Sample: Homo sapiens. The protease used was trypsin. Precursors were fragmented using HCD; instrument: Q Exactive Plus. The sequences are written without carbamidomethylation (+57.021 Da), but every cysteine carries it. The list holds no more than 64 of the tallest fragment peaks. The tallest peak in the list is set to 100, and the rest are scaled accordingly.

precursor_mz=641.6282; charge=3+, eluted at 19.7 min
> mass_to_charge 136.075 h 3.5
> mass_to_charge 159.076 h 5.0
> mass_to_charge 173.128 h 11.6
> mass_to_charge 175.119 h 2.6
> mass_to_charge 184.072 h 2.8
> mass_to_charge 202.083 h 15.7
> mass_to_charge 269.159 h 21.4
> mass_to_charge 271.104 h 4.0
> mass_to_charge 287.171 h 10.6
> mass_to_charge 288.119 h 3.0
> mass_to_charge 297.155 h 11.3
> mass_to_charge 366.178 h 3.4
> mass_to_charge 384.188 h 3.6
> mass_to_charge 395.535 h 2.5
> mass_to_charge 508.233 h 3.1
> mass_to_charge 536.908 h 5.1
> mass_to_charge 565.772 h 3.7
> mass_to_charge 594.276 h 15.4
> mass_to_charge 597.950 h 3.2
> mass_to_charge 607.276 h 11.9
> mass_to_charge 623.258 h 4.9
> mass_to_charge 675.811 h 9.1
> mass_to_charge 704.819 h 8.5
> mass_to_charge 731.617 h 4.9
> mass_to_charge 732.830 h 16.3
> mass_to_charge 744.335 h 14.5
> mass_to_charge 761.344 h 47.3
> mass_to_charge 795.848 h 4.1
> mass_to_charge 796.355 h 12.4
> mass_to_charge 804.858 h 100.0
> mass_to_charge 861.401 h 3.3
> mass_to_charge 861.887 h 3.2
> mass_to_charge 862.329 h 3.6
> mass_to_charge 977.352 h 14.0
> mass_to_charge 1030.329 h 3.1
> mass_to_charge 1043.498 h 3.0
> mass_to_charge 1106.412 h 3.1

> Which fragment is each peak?
y19++ (804.858); y18++ (761.344); y17++ (732.830); b3+ (202.083); y14++ (594.276); y8+ (744.335); y19-NH3++ (796.355); y7+ (607.276); b4-H2O+ (297.155); y15++ (675.811); y19-H2O++ (795.848); y13++ (565.772); b5-H2O+ (384.188); Y immonium (136.075); y20++ (861.401); y12+ (1043.498); b3-H2O+ (184.072); y1+ (175.119)

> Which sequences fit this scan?
* GGSISGGGYGSGGGKHSSGGGSR: 99%

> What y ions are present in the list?
y1, y7, y8, y12, y13, y14, y15, y17, y18, y19 and y20.

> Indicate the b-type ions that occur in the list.
b3.

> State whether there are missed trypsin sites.
Yes, 1: after K15.